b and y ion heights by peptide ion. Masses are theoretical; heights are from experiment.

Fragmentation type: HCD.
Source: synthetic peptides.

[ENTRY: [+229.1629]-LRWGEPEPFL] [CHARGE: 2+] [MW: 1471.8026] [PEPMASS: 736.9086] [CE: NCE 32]
m/z (Th)  I(rel)  annotation
279.170  0.177  y2+
376.223  0.765  y3+
436.253  0.353  b5++
484.779  0.118  b6++
499.355  0.059  b2+
549.301  1.000  b7++
597.827  0.706  b8++
602.318  0.118  y5+
671.361  0.706  b9++
871.499  0.294  b5+
1097.594  0.529  b7+

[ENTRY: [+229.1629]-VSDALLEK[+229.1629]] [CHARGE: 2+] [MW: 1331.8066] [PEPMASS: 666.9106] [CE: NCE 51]
m/z (Th)  I(rel)  annotation
329.239  0.220  b1+
376.276  0.150  y1+
416.271  0.100  b2+
505.318  0.090  y2+
531.298  1.000  b3+
602.335  0.350  b4+
618.402  0.060  y3+
715.419  0.090  b5+
731.486  0.020  y4+
802.524  0.010  y5+
828.503  0.020  b6+

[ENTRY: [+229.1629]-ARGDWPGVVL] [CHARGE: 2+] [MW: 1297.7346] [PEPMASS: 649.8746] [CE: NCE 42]
m/z (Th)  I(rel)  annotation
132.102  0.050  y1+
231.170  0.120  y2+
301.207  0.020  b1+
408.222  0.160  b5++
456.748  0.190  b6++
457.308  0.050  b2+
484.313  0.020  y5+
485.259  1.000  b7++
514.330  0.020  b3+
534.793  0.260  b8++
584.327  0.030  b9++
629.357  0.450  b4+
670.392  0.010  y6+
815.436  0.090  b5+
912.489  0.020  b6+
969.510  0.340  b7+
1068.579  0.070  b8+

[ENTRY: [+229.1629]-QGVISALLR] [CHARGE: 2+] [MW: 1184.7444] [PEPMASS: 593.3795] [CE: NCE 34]
m/z (Th)  I(rel)  annotation
175.119  1.000  y1+
288.203  0.060  y2+
358.229  0.580  b1+
415.250  0.130  b2+
472.324  0.050  y4+
514.319  0.300  b3+
559.356  0.120  y5+
627.403  0.260  b4+
672.440  0.200  y6+
714.435  0.190  b5+
771.509  0.070  y7+
785.472  0.630  b6+
828.530  0.670  y8+
898.556  0.630  b7+
1011.640  0.310  b8+

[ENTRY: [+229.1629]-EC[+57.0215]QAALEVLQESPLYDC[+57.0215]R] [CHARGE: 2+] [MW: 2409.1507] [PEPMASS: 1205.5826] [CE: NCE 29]
m/z (Th)  I(rel)  annotation
175.119  0.070  y1+
335.150  1.000  y2+
359.213  0.180  b1+
450.177  0.070  y3+
519.243  0.110  b2+
613.240  0.050  y4+
647.302  0.190  b3+
718.339  0.260  b4+
789.376  0.320  b5+
823.377  0.240  y6+
902.460  0.300  b6+
910.409  0.400  y7+
1031.503  0.390  b7+
1039.451  0.160  y8+
1130.571  0.470  b8+
1167.510  0.200  y9+
1243.655  0.270  b9+
1280.594  0.290  y10+
1371.714  0.170  b10+
1379.662  0.230  y11+
1500.757  0.270  b11+
1508.705  0.190  y12+
1587.789  0.160  b12+
1621.789  0.170  y13+
1692.826  0.140  y14+
1763.863  0.100  y15+
1797.925  0.030  b14+

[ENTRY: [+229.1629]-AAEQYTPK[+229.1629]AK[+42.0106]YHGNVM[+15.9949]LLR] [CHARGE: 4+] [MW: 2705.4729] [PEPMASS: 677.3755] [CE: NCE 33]
m/z (Th)  I(rel)  annotation
175.119  0.590  y1+
288.203  0.100  y2+
301.207  0.120  b1+
372.244  0.140  b2+
401.287  0.110  y3+
478.261  0.470  y8++
501.287  0.410  b3+
548.323  0.100  y4+
559.792  0.100  y9++
584.663  0.120  b11+++
605.348  0.360  y13+++
629.346  1.000  b4+
630.349  0.870  b12+++
639.031  0.100  y14+++
647.391  0.230  y5+
649.356  0.580  b13+++
674.387  0.440  b8++
687.370  0.480  b14+++
709.906  0.220  b9++
720.393  0.330  b15+++
761.434  0.140  y6+
769.405  0.250  b16+++
792.409  0.400  b5+
794.959  0.960  b10++
807.100  0.210  b17+++
818.455  0.700  y7+
844.794  0.110  b18+++
876.490  0.960  b11++
893.457  0.300  b6+
907.519  0.720  y13++
955.514  0.160  y8+
1118.578  0.160  y9+

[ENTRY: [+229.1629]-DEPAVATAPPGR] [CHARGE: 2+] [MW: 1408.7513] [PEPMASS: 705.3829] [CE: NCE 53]
m/z (Th)  I(rel)  annotation
175.119  0.400  y1+
232.140  0.040  y2+
329.193  0.180  y3+
345.197  1.000  b1+
426.246  0.330  y4+
474.240  0.480  b2+
497.283  0.070  y5+
571.292  0.180  b3+
598.331  0.030  y6+
642.330  0.510  b4+
669.368  0.030  y7+
741.398  0.150  b5+
768.436  0.010  y8+
812.435  0.070  b6+
913.483  0.010  b7+
936.526  0.030  y10+

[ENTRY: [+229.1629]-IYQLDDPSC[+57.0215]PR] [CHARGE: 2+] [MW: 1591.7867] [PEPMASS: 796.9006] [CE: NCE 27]
m/z (Th)  I(rel)  annotation
175.119  0.010  y1+
272.172  0.020  y2+
343.254  0.120  b1+
506.318  0.040  b2+
616.287  1.000  y5+
634.376  0.040  b3+
731.314  0.140  y6+
747.460  0.030  b4+
846.341  0.010  y7+
862.487  0.160  b5+
959.425  0.020  y8+
977.514  0.580  b6+
1087.484  0.020  y9+
1250.547  0.050  y10+
1321.630  0.010  b9+

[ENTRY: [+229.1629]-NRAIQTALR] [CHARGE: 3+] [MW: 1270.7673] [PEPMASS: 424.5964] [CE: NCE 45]
m/z (Th)  I(rel)  annotation
175.119  1.000  y1+
250.661  0.260  b2++
286.179  0.120  b3++
288.203  0.110  y2+
342.721  0.130  b4++
344.213  0.250  b1+
359.240  0.130  y3+
406.751  0.200  b5++
457.274  0.090  b6++
460.288  0.190  y4+
492.793  0.010  b7++
500.314  0.030  b2+
588.346  0.180  y5+
684.435  0.040  b4+
701.430  0.090  y6+
772.468  0.090  y7+
812.494  0.030  b5+
913.542  0.020  b6+